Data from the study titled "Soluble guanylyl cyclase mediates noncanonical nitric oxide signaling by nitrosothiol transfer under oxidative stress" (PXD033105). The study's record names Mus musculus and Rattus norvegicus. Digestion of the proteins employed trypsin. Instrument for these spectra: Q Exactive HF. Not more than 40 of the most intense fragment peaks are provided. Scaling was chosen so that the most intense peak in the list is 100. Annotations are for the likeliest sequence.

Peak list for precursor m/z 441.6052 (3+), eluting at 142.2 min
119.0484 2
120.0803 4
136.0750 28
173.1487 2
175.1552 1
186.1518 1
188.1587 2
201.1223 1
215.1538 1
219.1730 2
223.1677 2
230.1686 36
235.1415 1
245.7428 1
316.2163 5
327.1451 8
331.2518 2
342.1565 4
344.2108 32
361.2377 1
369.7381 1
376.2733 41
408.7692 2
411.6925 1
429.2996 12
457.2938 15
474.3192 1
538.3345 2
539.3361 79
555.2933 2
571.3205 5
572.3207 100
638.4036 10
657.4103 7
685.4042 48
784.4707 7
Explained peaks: y(1)+ +K(tmt) = 376.27, y(2)+ +Y = 539.34, y(3)+ +V = 638.40, b(1)+ +(tmt)-N = 344.21, b(2)+ +I = 457.29, b(3)+ +D = 572.32, b(4)+ +L = 685.40, b(5)+ +V = 784.47, b(3)-NH3+ = 555.29, a(1)+ = 316.22, a(2)+ = 429.30, a(4)+ = 657.41, imm. Y = 136.08, whole tag = 230.17
Possible peptides:
  (tmt)-NIDLVYK(tmt) (99%)
Theoretical neutral mass: 1321.8011 Da; Share of listed intensity explained: 90%; Bond coverage: 6 of 6; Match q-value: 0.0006; Measured neutral mass: 1321.794 Da; Residues the ladder does not order: none